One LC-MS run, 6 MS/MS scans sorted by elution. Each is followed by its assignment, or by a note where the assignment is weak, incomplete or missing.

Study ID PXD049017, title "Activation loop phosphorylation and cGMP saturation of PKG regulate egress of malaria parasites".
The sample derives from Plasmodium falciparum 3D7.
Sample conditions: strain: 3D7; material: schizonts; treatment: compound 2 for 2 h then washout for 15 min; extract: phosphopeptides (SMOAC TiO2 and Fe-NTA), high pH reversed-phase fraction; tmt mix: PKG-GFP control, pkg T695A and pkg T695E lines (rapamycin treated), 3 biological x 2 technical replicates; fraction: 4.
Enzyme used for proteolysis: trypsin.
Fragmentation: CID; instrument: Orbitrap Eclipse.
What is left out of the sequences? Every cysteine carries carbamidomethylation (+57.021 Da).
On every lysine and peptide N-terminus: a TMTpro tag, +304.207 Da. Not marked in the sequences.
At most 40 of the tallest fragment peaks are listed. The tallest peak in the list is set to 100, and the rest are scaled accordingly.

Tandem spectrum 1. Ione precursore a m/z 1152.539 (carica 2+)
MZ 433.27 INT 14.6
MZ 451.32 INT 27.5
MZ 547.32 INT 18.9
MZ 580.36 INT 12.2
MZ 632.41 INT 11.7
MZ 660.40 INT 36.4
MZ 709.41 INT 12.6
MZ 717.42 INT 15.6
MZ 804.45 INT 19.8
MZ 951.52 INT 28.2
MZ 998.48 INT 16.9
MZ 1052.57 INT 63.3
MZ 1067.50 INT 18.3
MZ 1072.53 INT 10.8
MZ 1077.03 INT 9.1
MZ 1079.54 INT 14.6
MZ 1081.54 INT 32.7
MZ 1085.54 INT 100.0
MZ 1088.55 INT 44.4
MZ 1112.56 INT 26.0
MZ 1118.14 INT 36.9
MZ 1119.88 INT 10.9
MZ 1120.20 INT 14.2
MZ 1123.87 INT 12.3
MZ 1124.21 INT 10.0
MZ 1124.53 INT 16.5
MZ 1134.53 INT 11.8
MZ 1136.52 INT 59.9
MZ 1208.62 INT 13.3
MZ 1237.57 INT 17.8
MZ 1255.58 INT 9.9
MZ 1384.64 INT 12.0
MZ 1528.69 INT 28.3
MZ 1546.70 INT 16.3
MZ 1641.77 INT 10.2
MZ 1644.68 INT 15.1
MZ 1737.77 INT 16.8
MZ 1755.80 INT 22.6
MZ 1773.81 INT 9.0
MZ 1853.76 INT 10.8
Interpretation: QNIGSFTSS[+79.9663]CEEEK
Conf.: 90%
Other candidates: QNIGSFTS[+79.9663]SCEEEK (10%)
Annotation for the first candidate:
MZ 433.27 INT 14.6 = b1+
MZ 451.32 INT 27.5 = y1+
MZ 547.32 INT 18.9 = b2+
MZ 580.36 INT 12.2 = y2+
MZ 632.41 INT 11.7 = a3+
MZ 660.40 INT 36.4 = b3+
MZ 709.41 INT 12.6 = y3+
MZ 717.42 INT 15.6 = b4+
MZ 804.45 INT 19.8 = b5+
MZ 951.52 INT 28.2 = b6+
MZ 998.48 INT 16.9 = y5+
MZ 1052.57 INT 63.3 = b7+
MZ 1067.50 INT 18.3 = y6-H3PO4+
MZ 1072.53 INT 10.8 = ?
MZ 1077.03 INT 9.1 = ?
MZ 1079.54 INT 14.6 = ?
MZ 1081.54 INT 32.7 = ?
MZ 1085.54 INT 100.0 = ?
MZ 1088.55 INT 44.4 = ?
MZ 1112.56 INT 26.0 = ?
MZ 1118.14 INT 36.9 = ?
MZ 1119.88 INT 10.9 = ?
MZ 1120.20 INT 14.2 = ?
MZ 1123.87 INT 12.3 = ?
MZ 1124.21 INT 10.0 = ?
MZ 1124.53 INT 16.5 = ?
MZ 1134.53 INT 11.8 = ?
MZ 1136.52 INT 59.9 = ?
MZ 1208.62 INT 13.3 = b9-H3PO4+
MZ 1237.57 INT 17.8 = ?
MZ 1255.58 INT 9.9 = y8-H3PO4+
MZ 1384.64 INT 12.0 = ?
MZ 1528.69 INT 28.3 = ?
MZ 1546.70 INT 16.3 = y11-H3PO4+
MZ 1641.77 INT 10.2 = ?
MZ 1644.68 INT 15.1 = y11+
MZ 1737.77 INT 16.8 = ?
MZ 1755.80 INT 22.6 = ?
MZ 1773.81 INT 9.0 = ?
MZ 1853.76 INT 10.8 = b13+

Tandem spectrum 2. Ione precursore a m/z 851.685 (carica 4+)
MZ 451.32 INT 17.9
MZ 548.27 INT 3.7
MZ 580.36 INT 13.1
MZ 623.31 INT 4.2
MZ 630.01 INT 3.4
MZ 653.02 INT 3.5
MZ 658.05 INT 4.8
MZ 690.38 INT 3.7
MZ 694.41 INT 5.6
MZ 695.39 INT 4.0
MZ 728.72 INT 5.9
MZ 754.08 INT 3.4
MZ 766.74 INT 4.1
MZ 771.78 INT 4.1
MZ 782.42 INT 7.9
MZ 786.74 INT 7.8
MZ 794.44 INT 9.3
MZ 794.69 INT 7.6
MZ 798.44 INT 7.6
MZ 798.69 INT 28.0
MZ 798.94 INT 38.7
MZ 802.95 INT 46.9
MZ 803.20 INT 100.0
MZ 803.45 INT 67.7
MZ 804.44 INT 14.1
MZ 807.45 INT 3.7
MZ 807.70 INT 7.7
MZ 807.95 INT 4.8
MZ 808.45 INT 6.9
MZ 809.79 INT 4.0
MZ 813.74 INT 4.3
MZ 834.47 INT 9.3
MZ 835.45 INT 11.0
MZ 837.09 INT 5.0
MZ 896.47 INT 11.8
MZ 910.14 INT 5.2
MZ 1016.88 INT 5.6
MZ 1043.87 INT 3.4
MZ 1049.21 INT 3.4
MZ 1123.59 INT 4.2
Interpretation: EEKYS[+79.9663]KES[+79.9663]INNINSDEK
Conf.: 50%
Other candidates: EEKY[+79.9663]SKES[+79.9663]INNINSDEK (25%); EEKY[+79.9663]S[+79.9663]KESINNINSDEK (20%)
Annotation for the first candidate:
MZ 451.32 INT 17.9 = y1+
MZ 548.27 INT 3.7 = ?
MZ 580.36 INT 13.1 = y2+
MZ 623.31 INT 4.2 = ?
MZ 630.01 INT 3.4 = ?
MZ 653.02 INT 3.5 = ?
MZ 658.05 INT 4.8 = ?
MZ 690.38 INT 3.7 = ?
MZ 694.41 INT 5.6 = ?
MZ 695.39 INT 4.0 = y3+
MZ 728.72 INT 5.9 = ?
MZ 754.08 INT 3.4 = ?
MZ 766.74 INT 4.1 = ?
MZ 771.78 INT 4.1 = ?
MZ 782.42 INT 7.9 = y4+
MZ 786.74 INT 7.8 = ?
MZ 794.44 INT 9.3 = ?
MZ 794.69 INT 7.6 = ?
MZ 798.44 INT 7.6 = ?
MZ 798.69 INT 28.0 = ?
MZ 798.94 INT 38.7 = ?
MZ 802.95 INT 46.9 = ?
MZ 803.20 INT 100.0 = ?
MZ 803.45 INT 67.7 = ?
MZ 804.44 INT 14.1 = ?
MZ 807.45 INT 3.7 = ?
MZ 807.70 INT 7.7 = ?
MZ 807.95 INT 4.8 = ?
MZ 808.45 INT 6.9 = ?
MZ 809.79 INT 4.0 = ?
MZ 813.74 INT 4.3 = ?
MZ 834.47 INT 9.3 = ?
MZ 835.45 INT 11.0 = ?
MZ 837.09 INT 5.0 = ?
MZ 896.47 INT 11.8 = y5+
MZ 910.14 INT 5.2 = ?
MZ 1016.88 INT 5.6 = ?
MZ 1043.87 INT 3.4 = ?
MZ 1049.21 INT 3.4 = ?
MZ 1123.59 INT 4.2 = y7+

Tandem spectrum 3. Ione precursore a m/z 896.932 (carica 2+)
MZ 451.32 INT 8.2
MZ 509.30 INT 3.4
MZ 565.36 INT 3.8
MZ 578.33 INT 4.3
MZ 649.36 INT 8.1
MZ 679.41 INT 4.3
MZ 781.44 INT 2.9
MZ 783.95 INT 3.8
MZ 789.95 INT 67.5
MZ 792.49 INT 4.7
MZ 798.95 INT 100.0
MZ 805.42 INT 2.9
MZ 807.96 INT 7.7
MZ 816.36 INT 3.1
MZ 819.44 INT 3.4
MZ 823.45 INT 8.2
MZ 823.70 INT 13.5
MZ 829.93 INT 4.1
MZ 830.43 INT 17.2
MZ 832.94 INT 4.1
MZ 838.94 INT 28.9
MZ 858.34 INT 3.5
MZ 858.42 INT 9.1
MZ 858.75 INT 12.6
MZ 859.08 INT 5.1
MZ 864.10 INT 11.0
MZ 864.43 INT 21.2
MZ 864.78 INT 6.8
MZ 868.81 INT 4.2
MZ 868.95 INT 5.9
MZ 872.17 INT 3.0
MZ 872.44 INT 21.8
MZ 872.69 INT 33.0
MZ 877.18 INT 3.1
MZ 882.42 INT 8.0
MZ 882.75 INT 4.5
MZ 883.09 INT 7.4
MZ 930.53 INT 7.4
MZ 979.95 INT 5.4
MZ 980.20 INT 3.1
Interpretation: GFS[+79.9663]AS[+79.9663]SLNNK
Conf.: 60%
Other candidates: GFS[+79.9663]ASS[+79.9663]LNNK (30%)
Annotation for the first candidate:
MZ 451.32 INT 8.2 = y1+
MZ 509.30 INT 3.4 = b2+
MZ 565.36 INT 3.8 = y2+
MZ 578.33 INT 4.3 = b3-H3PO4+
MZ 649.36 INT 8.1 = b4-H3PO4+
MZ 679.41 INT 4.3 = y3+
MZ 781.44 INT 2.9 = ?
MZ 783.95 INT 3.8 = ?
MZ 789.95 INT 67.5 = ?
MZ 792.49 INT 4.7 = y4+
MZ 798.95 INT 100.0 = ?
MZ 805.42 INT 2.9 = ?
MZ 807.96 INT 7.7 = ?
MZ 816.36 INT 3.1 = b5-H3PO4+
MZ 819.44 INT 3.4 = ?
MZ 823.45 INT 8.2 = ?
MZ 823.70 INT 13.5 = ?
MZ 829.93 INT 4.1 = ?
MZ 830.43 INT 17.2 = ?
MZ 832.94 INT 4.1 = ?
MZ 838.94 INT 28.9 = ?
MZ 858.34 INT 3.5 = ?
MZ 858.42 INT 9.1 = ?
MZ 858.75 INT 12.6 = ?
MZ 859.08 INT 5.1 = ?
MZ 864.10 INT 11.0 = ?
MZ 864.43 INT 21.2 = ?
MZ 864.78 INT 6.8 = ?
MZ 868.81 INT 4.2 = ?
MZ 868.95 INT 5.9 = ?
MZ 872.17 INT 3.0 = ?
MZ 872.44 INT 21.8 = ?
MZ 872.69 INT 33.0 = ?
MZ 877.18 INT 3.1 = ?
MZ 882.42 INT 8.0 = ?
MZ 882.75 INT 4.5 = ?
MZ 883.09 INT 7.4 = ?
MZ 930.53 INT 7.4 = ?
MZ 979.95 INT 5.4 = ?
MZ 980.20 INT 3.1 = ?

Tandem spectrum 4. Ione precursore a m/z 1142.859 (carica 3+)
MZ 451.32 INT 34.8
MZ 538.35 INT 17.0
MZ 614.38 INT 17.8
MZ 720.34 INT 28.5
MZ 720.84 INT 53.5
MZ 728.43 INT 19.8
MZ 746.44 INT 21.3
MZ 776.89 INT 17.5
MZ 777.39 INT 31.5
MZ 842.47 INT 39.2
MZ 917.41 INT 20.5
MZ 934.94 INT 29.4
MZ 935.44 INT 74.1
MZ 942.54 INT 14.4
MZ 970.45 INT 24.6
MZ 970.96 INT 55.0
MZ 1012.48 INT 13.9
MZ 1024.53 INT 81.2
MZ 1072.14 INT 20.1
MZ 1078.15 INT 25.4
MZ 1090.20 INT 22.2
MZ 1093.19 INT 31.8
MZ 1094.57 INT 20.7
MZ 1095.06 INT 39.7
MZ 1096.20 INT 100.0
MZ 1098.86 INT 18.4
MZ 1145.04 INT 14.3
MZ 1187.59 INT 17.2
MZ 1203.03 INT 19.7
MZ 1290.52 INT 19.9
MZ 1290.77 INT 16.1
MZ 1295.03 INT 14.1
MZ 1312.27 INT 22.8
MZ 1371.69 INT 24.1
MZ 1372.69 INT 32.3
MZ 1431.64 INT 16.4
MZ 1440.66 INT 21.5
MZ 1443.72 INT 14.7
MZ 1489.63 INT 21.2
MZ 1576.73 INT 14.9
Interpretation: NEVVYDYHDISNDATS[+79.9663]DYVNNYK
Conf.: 55%
Other candidates: NEVVYDYHDISNDATSDY[+79.9663]VNNYK (25%); NEVVYDYHDISNDAT[+79.9663]SDYVNNYK (20%)
Annotation for the first candidate:
MZ 451.32 INT 34.8 = y1+
MZ 538.35 INT 17.0 = ?
MZ 614.38 INT 17.8 = y2+
MZ 720.34 INT 28.5 = b9++
MZ 720.84 INT 53.5 = ?
MZ 728.43 INT 19.8 = y3+
MZ 746.44 INT 21.3 = b4+
MZ 776.89 INT 17.5 = b10++
MZ 777.39 INT 31.5 = b10++ isotope
MZ 842.47 INT 39.2 = y4+
MZ 917.41 INT 20.5 = ?
MZ 934.94 INT 29.4 = b13++
MZ 935.44 INT 74.1 = ?
MZ 942.54 INT 14.4 = ?
MZ 970.45 INT 24.6 = b14++
MZ 970.96 INT 55.0 = b14++ isotope
MZ 1012.48 INT 13.9 = ?
MZ 1024.53 INT 81.2 = b6+
MZ 1072.14 INT 20.1 = ?
MZ 1078.15 INT 25.4 = ?
MZ 1090.20 INT 22.2 = ?
MZ 1093.19 INT 31.8 = ?
MZ 1094.57 INT 20.7 = ?
MZ 1095.06 INT 39.7 = ?
MZ 1096.20 INT 100.0 = ?
MZ 1098.86 INT 18.4 = ?
MZ 1145.04 INT 14.3 = ?
MZ 1187.59 INT 17.2 = b7+
MZ 1203.03 INT 19.7 = ?
MZ 1290.52 INT 19.9 = ?
MZ 1290.77 INT 16.1 = ?
MZ 1295.03 INT 14.1 = ?
MZ 1312.27 INT 22.8 = ?
MZ 1371.69 INT 24.1 = ?
MZ 1372.69 INT 32.3 = ?
MZ 1431.64 INT 16.4 = y21-NH3++
MZ 1440.66 INT 21.5 = ?
MZ 1443.72 INT 14.7 = ?
MZ 1489.63 INT 21.2 = ?
MZ 1576.73 INT 14.9 = ?

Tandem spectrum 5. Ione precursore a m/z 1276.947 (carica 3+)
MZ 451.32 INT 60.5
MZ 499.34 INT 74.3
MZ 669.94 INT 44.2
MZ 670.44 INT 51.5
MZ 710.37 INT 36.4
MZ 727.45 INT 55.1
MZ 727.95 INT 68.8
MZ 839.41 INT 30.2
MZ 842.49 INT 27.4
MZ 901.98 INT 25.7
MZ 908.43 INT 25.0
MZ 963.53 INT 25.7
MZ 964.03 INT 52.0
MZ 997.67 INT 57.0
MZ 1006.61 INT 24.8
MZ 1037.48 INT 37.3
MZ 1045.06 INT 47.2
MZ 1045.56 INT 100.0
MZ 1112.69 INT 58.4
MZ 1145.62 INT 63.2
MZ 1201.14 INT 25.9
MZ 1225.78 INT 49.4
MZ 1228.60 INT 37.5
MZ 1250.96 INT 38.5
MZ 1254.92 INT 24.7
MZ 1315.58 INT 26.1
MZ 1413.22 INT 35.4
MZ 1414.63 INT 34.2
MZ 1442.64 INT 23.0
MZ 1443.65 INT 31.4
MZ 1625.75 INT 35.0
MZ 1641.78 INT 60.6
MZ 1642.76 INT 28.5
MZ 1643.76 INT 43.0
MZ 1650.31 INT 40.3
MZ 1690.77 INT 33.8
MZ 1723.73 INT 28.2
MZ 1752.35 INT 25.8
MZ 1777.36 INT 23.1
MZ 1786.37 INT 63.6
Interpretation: EFEES[+79.9663]EYNQSIYNENDDIIDNKK
Conf.: 75%
Other candidates: EFEESEYNQS[+79.9663]IYNENDDIIDNKK (20%)
Annotation for the first candidate:
MZ 451.32 INT 60.5 = y1+
MZ 499.34 INT 74.3 = y3++
MZ 669.94 INT 44.2 = y6++
MZ 670.44 INT 51.5 = y6++ isotope
MZ 710.37 INT 36.4 = b3+
MZ 727.45 INT 55.1 = y7++
MZ 727.95 INT 68.8 = y7++ isotope
MZ 839.41 INT 30.2 = b4+
MZ 842.49 INT 27.4 = ?
MZ 901.98 INT 25.7 = ?
MZ 908.43 INT 25.0 = b5-H3PO4+
MZ 963.53 INT 25.7 = y11++
MZ 964.03 INT 52.0 = y11++ isotope
MZ 997.67 INT 57.0 = y3+
MZ 1006.61 INT 24.8 = ?
MZ 1037.48 INT 37.3 = b6-H3PO4+
MZ 1045.06 INT 47.2 = y12++
MZ 1045.56 INT 100.0 = y12++ isotope
MZ 1112.69 INT 58.4 = y4+
MZ 1145.62 INT 63.2 = ?
MZ 1201.14 INT 25.9 = ?
MZ 1225.78 INT 49.4 = y5+
MZ 1228.60 INT 37.5 = ?
MZ 1250.96 INT 38.5 = ?
MZ 1254.92 INT 24.7 = ?
MZ 1315.58 INT 26.1 = ?
MZ 1413.22 INT 35.4 = ?
MZ 1414.63 INT 34.2 = ?
MZ 1442.64 INT 23.0 = b9-H3PO4+
MZ 1443.65 INT 31.4 = b9-H3PO4+ isotope
MZ 1625.75 INT 35.0 = ?
MZ 1641.78 INT 60.6 = ?
MZ 1642.76 INT 28.5 = b11-H3PO4+
MZ 1643.76 INT 43.0 = b11-H3PO4+ isotope
MZ 1650.31 INT 40.3 = ?
MZ 1690.77 INT 33.8 = ?
MZ 1723.73 INT 28.2 = ?
MZ 1752.35 INT 25.8 = ?
MZ 1777.36 INT 23.1 = ?
MZ 1786.37 INT 63.6 = ?

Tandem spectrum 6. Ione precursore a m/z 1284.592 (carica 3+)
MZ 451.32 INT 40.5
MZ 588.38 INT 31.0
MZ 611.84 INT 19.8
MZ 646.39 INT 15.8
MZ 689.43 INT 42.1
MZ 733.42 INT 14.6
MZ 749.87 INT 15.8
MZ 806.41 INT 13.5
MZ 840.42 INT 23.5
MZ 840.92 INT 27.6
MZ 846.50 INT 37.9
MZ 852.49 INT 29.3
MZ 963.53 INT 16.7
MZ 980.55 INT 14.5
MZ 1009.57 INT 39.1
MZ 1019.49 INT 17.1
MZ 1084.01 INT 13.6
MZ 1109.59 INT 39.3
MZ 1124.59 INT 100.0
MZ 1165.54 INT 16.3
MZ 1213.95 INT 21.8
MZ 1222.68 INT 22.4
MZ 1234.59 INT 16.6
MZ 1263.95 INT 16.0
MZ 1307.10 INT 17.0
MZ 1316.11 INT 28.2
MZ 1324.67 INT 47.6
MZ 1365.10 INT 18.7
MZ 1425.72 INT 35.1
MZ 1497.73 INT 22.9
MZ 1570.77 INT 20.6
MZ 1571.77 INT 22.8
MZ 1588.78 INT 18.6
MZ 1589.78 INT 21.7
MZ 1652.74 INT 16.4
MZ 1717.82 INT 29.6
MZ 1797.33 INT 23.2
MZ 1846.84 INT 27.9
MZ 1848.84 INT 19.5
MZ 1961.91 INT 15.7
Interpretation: VNQSLYDEATYEENNS[+79.9663]ICDIEQYTHK
Conf.: 98%
Other candidates: none in contention
Annotation:
MZ 451.32 INT 40.5 = y1+
MZ 588.38 INT 31.0 = y2+
MZ 611.84 INT 19.8 = y7++
MZ 646.39 INT 15.8 = b3+
MZ 689.43 INT 42.1 = y3+
MZ 733.42 INT 14.6 = b4+
MZ 749.87 INT 15.8 = ?
MZ 806.41 INT 13.5 = ?
MZ 840.42 INT 23.5 = y11-H3PO4++
MZ 840.92 INT 27.6 = y11-H3PO4++ isotope
MZ 846.50 INT 37.9 = b5+
MZ 852.49 INT 29.3 = y4+
MZ 963.53 INT 16.7 = y5-NH3+
MZ 980.55 INT 14.5 = y5+
MZ 1009.57 INT 39.1 = b6+
MZ 1019.49 INT 17.1 = ?
MZ 1084.01 INT 13.6 = ?
MZ 1109.59 INT 39.3 = y6+
MZ 1124.59 INT 100.0 = b7+
MZ 1165.54 INT 16.3 = ?
MZ 1213.95 INT 21.8 = ?
MZ 1222.68 INT 22.4 = y7+
MZ 1234.59 INT 16.6 = ?
MZ 1263.95 INT 16.0 = ?
MZ 1307.10 INT 17.0 = ?
MZ 1316.11 INT 28.2 = ?
MZ 1324.67 INT 47.6 = b9+
MZ 1365.10 INT 18.7 = ?
MZ 1425.72 INT 35.1 = b10+
MZ 1497.73 INT 22.9 = y9+
MZ 1570.77 INT 20.6 = b11-H2O+
MZ 1571.77 INT 22.8 = b11-H2O+ isotope
MZ 1588.78 INT 18.6 = b11+
MZ 1589.78 INT 21.7 = b11+ isotope
MZ 1652.74 INT 16.4 = ?
MZ 1717.82 INT 29.6 = b12+
MZ 1797.33 INT 23.2 = ?
MZ 1846.84 INT 27.9 = ?
MZ 1848.84 INT 19.5 = ?
MZ 1961.91 INT 15.7 = ?